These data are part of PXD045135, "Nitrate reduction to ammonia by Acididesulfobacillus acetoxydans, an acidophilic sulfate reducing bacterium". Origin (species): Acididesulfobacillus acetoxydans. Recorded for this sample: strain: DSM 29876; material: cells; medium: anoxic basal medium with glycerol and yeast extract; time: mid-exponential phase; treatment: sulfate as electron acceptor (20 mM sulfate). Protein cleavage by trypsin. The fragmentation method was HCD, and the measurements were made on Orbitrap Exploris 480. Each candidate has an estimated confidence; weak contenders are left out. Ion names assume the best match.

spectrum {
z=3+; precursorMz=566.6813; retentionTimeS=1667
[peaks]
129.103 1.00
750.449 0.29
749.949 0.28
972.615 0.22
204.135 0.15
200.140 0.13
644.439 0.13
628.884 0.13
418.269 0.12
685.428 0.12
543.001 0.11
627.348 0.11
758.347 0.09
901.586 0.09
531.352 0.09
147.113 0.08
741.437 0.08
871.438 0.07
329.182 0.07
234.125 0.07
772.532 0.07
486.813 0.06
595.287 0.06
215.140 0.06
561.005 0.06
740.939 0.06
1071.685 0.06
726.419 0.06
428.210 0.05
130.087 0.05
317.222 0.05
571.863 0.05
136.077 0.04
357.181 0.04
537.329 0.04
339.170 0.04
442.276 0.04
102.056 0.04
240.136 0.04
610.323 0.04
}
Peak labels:
| m/z | ion |
|---|---|
| 102.056 | imm(E) |
| 129.103 | y1-H2O |
| 130.087 | y1-NH3 |
| 147.113 | y1 |
| 200.140 | b2 |
| 204.135 | y2 |
| 215.140 | int(IT) |
| 317.222 | y3 |
| 329.182 | b3 |
| 339.170 | int(ELN-H2O) |
| 357.181 | int(ELN) |
| 418.269 | y4 |
| 486.813 | y9^2 |
| 531.352 | y5 |
| 543.001 | y15^3 |
| 561.005 | prec-NH3^3 |
| 571.863 | y11^2 |
| 610.323 | b6-NH3 |
| 627.348 | b6 |
| 628.884 | y12^2 |
| 644.439 | y6 |
| 685.428 | y13^2 |
| 726.419 | b7 |
| 740.939 | y14-H2O^2 |
| 741.437 | y14-NH3^2 |
| 749.949 | y14^2 |
| 750.449 | y14^2 iso1 |
| 772.532 | y7 |
| 901.586 | y8 |
| 972.615 | y9 |
| 1071.685 | y10 |
Possible sequences: {"AKELNAVAEKLITLGK": "secure"}
Calculated monoisotopic mass: 1697.0087 Da
Mass error: +7.9 ppm
Intensity explained: 88%
Bond coverage: 15 of 15
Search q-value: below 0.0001
Neutral mass: 1697.022 Da